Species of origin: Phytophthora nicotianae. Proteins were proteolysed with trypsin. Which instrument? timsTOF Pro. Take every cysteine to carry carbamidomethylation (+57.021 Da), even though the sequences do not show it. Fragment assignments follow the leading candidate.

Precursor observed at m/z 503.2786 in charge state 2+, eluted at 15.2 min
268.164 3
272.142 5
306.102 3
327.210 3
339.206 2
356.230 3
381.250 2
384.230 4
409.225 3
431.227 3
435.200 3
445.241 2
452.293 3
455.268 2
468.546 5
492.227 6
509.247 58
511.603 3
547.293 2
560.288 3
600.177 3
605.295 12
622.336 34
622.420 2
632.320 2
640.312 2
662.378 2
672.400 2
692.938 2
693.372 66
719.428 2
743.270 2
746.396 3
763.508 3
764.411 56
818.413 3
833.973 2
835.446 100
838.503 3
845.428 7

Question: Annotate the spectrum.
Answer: y5 at 509.247 | y6 +L at 622.336 | y7 +A at 693.372 | y8 +A at 764.411 | y9 +A at 835.446 | b5 at 384.230 | y4-NH3 at 435.200 | y5-NH3 at 492.227 | y9-NH3 at 818.413 | a5 at 356.230

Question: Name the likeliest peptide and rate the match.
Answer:
1. AVAAALGYGGR: almost certain

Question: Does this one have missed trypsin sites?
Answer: The peptide contains none.

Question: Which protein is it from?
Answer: Glutamine--fructose-6-phosphate aminotransferase [isomerizing] (L917_13593, W2KPJ5), residues 347 to 357 (shared; other genes: 2).